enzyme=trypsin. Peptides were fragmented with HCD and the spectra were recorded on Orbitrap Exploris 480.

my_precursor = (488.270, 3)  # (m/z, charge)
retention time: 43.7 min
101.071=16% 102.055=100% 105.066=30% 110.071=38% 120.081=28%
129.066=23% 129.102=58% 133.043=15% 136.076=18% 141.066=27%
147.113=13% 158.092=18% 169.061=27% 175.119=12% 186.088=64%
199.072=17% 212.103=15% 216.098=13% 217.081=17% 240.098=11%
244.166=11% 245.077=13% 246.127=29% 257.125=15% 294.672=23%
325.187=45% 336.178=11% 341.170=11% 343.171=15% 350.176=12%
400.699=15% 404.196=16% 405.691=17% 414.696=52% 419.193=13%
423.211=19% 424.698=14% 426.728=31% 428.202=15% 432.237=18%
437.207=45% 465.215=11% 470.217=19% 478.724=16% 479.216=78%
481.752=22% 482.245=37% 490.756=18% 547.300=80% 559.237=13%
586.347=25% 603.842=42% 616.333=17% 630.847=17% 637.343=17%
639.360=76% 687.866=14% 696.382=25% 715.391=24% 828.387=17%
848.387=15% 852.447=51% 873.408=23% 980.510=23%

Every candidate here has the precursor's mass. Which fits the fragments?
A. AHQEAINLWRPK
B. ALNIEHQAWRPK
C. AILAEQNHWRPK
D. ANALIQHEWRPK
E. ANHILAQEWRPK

ANALIQHEWRPK (D). Matched b and y ions by option: 4 for A, 4 for B, 4 for C, 14 for D and 7 for E.

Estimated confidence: 99%
Peak assignments: immonium Q at 101.071, immonium E at 102.055, immonium H at 110.071, y1-H2O at 129.102, y1 at 147.113, a2 at 158.092, b2-NH3 at 169.061, b2 at 186.088, b3-NH3 at 240.098, y2 at 244.166, b3 at 257.125, y6++ at 426.728, y7-H2O++ at 481.752, y7-NH3++ at 482.245, y7++ at 490.756, y8++ at 547.300, y4 at 586.347, y9++ at 603.842, y10-NH3++ at 630.847, y10++ at 639.360, y11-NH3++ at 687.866, y11++ at 696.382, y5 at 715.391, y6 at 852.447, y7 at 980.510